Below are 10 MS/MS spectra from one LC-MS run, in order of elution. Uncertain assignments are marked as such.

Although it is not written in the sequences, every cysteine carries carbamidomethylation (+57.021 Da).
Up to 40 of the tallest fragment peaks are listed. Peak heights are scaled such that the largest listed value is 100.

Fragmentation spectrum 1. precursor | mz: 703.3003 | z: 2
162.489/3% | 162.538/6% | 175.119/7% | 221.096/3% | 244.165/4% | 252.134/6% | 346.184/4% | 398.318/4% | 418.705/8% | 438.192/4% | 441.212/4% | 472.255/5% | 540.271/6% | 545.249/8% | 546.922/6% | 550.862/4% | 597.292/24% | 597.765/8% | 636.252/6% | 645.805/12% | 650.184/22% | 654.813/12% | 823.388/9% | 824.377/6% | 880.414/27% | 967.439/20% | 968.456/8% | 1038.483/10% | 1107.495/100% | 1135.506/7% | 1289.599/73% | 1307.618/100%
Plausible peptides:
1) LSS[Phospho]ASGPEGPMHR - 60%
2) LS[Phospho]SASGPEGPMHR - 35%
These differ only in where the modification sits.
Fragment ions under the best match: 175.119 [y1], 540.271 [y4], 597.292 [y5], 823.388 [y7], 880.414 [y8], 967.439 [y9], 1038.483 [y10], 1107.495 [y11-H3PO4], 597.765 [y12-H3PO4++]

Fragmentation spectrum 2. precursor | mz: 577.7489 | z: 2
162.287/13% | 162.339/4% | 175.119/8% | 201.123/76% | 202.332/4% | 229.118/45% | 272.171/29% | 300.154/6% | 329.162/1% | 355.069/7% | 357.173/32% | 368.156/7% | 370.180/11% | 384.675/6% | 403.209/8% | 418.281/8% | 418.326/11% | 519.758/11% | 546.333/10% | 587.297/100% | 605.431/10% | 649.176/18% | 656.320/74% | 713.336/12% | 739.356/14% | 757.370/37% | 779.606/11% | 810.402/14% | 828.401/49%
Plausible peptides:
1) DLATS[Phospho]PSMPR - 98%
Monoisotopic mass: 1153.4839 Da
Cleavages seen: 6 of 9
Fragment ions: 175.119 [y1], 272.171 [y2], 403.209 [y3], 587.297 [y5], 229.118 [b2], 300.154 [b3], 656.320 [y6-H3PO4], 757.370 [y7-H3PO4], 828.401 [y8-H3PO4], 201.123 [a2]

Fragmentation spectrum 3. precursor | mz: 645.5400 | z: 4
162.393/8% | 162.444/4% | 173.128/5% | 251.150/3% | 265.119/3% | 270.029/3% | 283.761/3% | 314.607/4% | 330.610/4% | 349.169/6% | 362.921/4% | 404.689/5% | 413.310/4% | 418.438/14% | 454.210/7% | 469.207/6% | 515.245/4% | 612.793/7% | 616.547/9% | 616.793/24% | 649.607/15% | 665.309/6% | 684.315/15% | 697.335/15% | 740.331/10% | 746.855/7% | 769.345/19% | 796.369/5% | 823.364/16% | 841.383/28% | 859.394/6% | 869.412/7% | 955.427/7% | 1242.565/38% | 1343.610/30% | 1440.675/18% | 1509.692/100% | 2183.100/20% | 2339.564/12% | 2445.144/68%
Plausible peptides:
1) EYLHSAGTIS[Phospho]PTSSLEEDKCFK - 75%
2) EYLHSAGTISPTSS[Phospho]LEEDKCFK - 5%
3) EYLHSAGTISPTS[Phospho]SLEEDKCFK - 5%
4) anything else - 15%
These differ only in where the modification sits.
Fragment ions under the best match: 454.210 [y3], 697.335 [y5], 349.169 [y5++], 955.427 [y7], 1242.565 [y10], 1343.610 [y11], 1440.675 [y12], 859.394 [b8], 404.689 [y6-H2O++], 469.207 [y7-H2O++], 1509.692 [y13-H3PO4], 740.331 [b7-H2O], 841.383 [b8-H2O], 265.119 [a2], 251.150 [int(LH)]

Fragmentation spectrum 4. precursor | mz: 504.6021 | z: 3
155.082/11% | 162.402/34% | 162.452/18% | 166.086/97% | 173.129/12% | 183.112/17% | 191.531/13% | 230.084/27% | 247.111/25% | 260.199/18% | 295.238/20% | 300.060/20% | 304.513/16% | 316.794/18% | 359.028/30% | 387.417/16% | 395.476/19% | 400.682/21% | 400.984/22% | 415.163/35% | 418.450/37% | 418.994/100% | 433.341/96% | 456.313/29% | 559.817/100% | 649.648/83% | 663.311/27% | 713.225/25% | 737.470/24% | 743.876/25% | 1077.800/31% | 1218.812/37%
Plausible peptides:
1) VM[Oxidation]FPGIEEHPVLK - 90%
Monoisotopic mass: 1510.7854 Da
Cleavages seen: 4 of 12
Fragment ions: 260.199 [y2], 456.313 [y4], 559.817 [y10++], 247.111 [b2], 183.112 [b2-CH4SO]

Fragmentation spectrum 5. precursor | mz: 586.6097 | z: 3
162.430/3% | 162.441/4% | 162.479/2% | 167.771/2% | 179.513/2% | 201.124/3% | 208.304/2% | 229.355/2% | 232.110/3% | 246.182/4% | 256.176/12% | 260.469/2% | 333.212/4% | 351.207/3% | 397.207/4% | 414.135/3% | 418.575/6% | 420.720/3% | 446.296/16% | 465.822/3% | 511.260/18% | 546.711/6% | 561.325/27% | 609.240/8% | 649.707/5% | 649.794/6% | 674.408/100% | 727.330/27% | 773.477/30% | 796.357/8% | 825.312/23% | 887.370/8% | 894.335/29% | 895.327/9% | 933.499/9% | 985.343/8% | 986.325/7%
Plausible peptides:
1) RVS[Phospho]ADTDCVLDLSVK - 99%
Monoisotopic mass: 1756.8067 Da
Cleavages seen: 9 of 14
Fragment ions: 246.182 [y2], 333.212 [y3], 446.296 [y4], 561.325 [y5], 674.408 [y6], 773.477 [y7], 933.499 [y8], 256.176 [b2], 609.240 [b5], 825.312 [b7], 985.343 [b8], 511.260 [b5-H3PO4], 727.330 [b7-H3PO4], 887.370 [b8-H3PO4], 201.124 [int(LS)]

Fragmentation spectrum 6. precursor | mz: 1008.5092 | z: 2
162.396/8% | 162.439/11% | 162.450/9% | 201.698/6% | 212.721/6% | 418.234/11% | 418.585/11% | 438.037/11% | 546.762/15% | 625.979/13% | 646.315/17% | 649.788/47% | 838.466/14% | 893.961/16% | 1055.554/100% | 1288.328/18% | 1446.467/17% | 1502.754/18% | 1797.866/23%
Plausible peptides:
1) ASAPTSPYSVPQIAPMPSSK - 60%
2) anything else - 40%
Fragment ions: 418.234 [y4], 646.315 [y6], 1055.554 [y10], 893.961 [y17++]

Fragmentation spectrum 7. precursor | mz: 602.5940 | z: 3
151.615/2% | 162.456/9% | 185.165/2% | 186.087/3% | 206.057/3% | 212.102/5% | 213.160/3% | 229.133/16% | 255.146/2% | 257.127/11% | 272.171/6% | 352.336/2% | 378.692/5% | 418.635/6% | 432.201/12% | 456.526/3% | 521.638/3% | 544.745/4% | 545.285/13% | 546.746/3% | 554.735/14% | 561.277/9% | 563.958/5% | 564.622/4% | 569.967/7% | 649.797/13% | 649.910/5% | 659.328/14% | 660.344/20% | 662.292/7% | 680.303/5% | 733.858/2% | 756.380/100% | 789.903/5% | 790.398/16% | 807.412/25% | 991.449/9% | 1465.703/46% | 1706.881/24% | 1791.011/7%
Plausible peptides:
1) AASFSSFS[Phospho]GQPNICPR - 45%
2) AASFSS[Phospho]FSGQPNICPR - 20%
3) AAS[Phospho]FSSFSGQPNICPR - 15%
4) AASFS[Phospho]SFSGQPNICPR - 10%
These differ only in where the modification sits.
Fragment ions under the best match: 272.171 [y2], 432.201 [y3], 545.285 [y4], 659.328 [y5], 756.380 [y6], 378.692 [y6++], 554.735 [y9++], 255.146 [y2-NH3], 212.102 [b3-H2O], 680.303 [b7-H2O]

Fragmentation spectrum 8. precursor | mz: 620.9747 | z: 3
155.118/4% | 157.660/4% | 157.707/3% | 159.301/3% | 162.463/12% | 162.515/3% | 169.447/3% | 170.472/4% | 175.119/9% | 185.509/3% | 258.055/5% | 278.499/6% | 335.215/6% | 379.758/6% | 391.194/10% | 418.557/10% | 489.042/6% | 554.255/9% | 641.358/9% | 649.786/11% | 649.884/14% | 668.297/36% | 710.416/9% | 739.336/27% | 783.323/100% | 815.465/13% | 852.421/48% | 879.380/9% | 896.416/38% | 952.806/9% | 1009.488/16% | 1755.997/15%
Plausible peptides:
1) KVTSS[Phospho]GVLLLDNYTDR - 45%
2) KVTS[Phospho]SGVLLLDNYTDR - 40%
3) KVT[Phospho]SSGVLLLDNYTDR - 15%
These differ only in where the modification sits.
Fragment ions under the best match: 175.119 [y1], 391.194 [y3], 554.255 [y4], 668.297 [y5], 783.323 [y6], 896.416 [y7], 1009.488 [y8], 739.336 [b7], 852.421 [b8], 879.380 [y7-NH3], 641.358 [b7-H3PO4]

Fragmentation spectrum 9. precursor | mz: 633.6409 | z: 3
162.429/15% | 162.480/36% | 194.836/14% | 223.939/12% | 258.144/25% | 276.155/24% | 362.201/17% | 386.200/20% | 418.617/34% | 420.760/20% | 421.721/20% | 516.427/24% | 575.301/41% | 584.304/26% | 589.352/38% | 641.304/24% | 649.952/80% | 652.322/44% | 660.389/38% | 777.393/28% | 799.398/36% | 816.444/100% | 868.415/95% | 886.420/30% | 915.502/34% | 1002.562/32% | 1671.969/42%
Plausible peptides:
1) VNMHGIFSVS[Phospho]SASLIEK - 70%
2) VNMHGIFSVSS[Phospho]ASLIEK - 20%
These differ only in where the modification sits.
Fragment ions under the best match: 276.155 [y2], 589.352 [y5], 660.389 [y6], 652.322 [b6], 799.398 [b7], 886.420 [b8], 258.144 [y2-H2O], 816.444 [y8-H3PO4], 915.502 [y9-H3PO4], 575.301 [y11-H3PO4++], 868.415 [b8-H2O]

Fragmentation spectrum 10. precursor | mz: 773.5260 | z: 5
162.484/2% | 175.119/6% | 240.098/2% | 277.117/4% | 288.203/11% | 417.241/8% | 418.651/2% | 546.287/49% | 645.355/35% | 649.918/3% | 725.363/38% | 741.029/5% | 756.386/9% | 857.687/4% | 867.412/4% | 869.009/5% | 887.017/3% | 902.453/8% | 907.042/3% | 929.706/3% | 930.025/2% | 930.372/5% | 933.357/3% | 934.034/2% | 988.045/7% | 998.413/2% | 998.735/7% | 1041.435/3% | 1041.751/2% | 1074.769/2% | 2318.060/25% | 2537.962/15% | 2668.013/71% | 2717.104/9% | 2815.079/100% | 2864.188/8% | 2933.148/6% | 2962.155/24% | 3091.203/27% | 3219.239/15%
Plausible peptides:
1) S[Phospho]AKDSDDDEEVVHVDRDHFM[Oxidation]DEFFEQVEEIR - 45%
2) SAKDS[Phospho]DDDEEVVHVDRDHFM[Oxidation]DEFFEQVEEIR - 45%
These differ only in where the modification sits.
Fragment ions under the best match: 175.119 [y1], 288.203 [y2], 417.241 [y3], 546.287 [y4], 645.355 [y5], 902.453 [y7], 2668.013 [b22], 2815.079 [b23], 2962.155 [b24], 988.045 [b24+++], 3091.203 [b25], 3219.239 [b26], 756.386 [y6-NH3], 930.372 [b16-H2O++], 2717.104 [b23-H3PO4], 2864.188 [b24-H3PO4], 277.117 [int(EF)]

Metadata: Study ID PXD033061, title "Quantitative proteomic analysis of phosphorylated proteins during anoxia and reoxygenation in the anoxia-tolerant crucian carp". The sample is from Carassius carassius. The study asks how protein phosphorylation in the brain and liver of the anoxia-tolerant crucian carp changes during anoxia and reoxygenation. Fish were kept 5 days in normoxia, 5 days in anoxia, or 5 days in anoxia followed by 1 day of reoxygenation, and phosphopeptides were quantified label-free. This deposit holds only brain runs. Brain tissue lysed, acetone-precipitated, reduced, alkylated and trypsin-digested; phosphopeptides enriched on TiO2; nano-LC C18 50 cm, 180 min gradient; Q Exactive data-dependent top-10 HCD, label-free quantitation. Experimental condition: material: brain; extract: phosphopeptides (TiO2 enrichment). Proteins were digested with trypsin. The mass spectrometer used for acquisition was Q Exactive.